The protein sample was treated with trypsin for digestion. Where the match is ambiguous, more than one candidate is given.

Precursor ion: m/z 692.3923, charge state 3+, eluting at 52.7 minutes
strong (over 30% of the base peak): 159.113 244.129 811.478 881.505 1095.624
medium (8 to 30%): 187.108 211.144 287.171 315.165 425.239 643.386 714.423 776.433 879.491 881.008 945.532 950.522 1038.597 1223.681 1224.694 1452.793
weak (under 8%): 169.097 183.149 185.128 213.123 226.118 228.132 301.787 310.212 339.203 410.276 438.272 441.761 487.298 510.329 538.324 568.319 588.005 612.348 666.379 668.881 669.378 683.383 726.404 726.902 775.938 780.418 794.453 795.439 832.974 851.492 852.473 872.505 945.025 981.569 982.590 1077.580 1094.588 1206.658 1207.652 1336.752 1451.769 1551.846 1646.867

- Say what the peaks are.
  487.298  y4
643.386  y6 +GV
714.423  y7 +A
811.478  y8 +P
441.761  y9²⁺ +A
981.569  y10 +V
1038.597  y11 +G
1095.624  y12 +G
1223.681  y13 +Q
612.348  y13²⁺
1336.752  y14 +I
668.881  y14²⁺
1451.769  y15 +D
726.404  y15²⁺
775.938  y16²⁺ +V
881.008  y18²⁺ +PL
945.025  y20²⁺ +GA
187.108  b2 +SV
244.129  b3 +G
315.165  b4 +A
852.473  b9
1094.588  b12 +QGG
794.453  y8-NH3
1206.658  y13-NH3
872.505  y18-NH3²⁺
169.097  b2-H2O
226.118  b3-H2O
159.113  a2
287.171  a4
183.149  internal PL-CO
211.144  internal PL
228.132  internal VGA
310.212  internal PLV
339.203  internal GAPL
425.239  internal PLVD
538.324  internal PLVDI
568.319  internal PAGVSR
666.379  internal PLVDIQ
1207.652  y13-NH3+i
1224.694  y13+i

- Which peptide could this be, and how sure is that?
  SVGAPLVDIQGGVAPAGVSRPK, 0.99